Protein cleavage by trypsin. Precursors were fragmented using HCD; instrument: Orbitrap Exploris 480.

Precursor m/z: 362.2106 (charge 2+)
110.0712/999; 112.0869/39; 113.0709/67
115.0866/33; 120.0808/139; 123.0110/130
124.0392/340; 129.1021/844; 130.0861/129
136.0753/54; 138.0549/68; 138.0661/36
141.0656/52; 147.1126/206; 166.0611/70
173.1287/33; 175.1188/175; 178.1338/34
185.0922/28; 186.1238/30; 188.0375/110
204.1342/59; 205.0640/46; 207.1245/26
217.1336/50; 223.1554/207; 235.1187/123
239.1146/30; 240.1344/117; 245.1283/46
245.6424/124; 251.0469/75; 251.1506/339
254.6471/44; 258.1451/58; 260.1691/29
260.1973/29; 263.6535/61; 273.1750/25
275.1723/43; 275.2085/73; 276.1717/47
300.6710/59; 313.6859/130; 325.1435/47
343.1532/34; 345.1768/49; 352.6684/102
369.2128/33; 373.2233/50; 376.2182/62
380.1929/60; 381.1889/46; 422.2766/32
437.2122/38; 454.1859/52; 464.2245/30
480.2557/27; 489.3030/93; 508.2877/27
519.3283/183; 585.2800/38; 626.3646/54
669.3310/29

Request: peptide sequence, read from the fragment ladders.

The precursor, m/z 362.2106 with charge state 2+, has neutral mass 722.407 Da.

y ions, from the C-terminus, starting at water plus a proton (19.018):
y1 147.1126: +128.0948 = K
y2 204.1342: +57.0216 = G
y3 275.1723: +71.0381 = A
y4 376.2182: +101.0459 = T
y5 489.3030: +113.0848 = L/I
y6 626.3646: +137.0616 = H
Beyond the last y ion, up to the whole peptide (MH+): 97.05 = P

Answer: the peptide is PHLTAGK, with calculated mass 722.408 Da. The masses do not tell L from I, so that choice is not read from the ladders.

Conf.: confident
Peak labels: {"147.1126": "y1", "204.1342": "y2", "275.1723": "y3", "376.2182": "y4", "489.3030": "y5", "626.3646": "y6", "313.6859": "y6 2+", "235.1187": "b2", "129.1021": "y1-H2O", "130.0861": "y1-NH3", "186.1238": "y2-H2O", "258.1451": "y3-NH3", "207.1245": "a2", "110.0712": "imm. H"}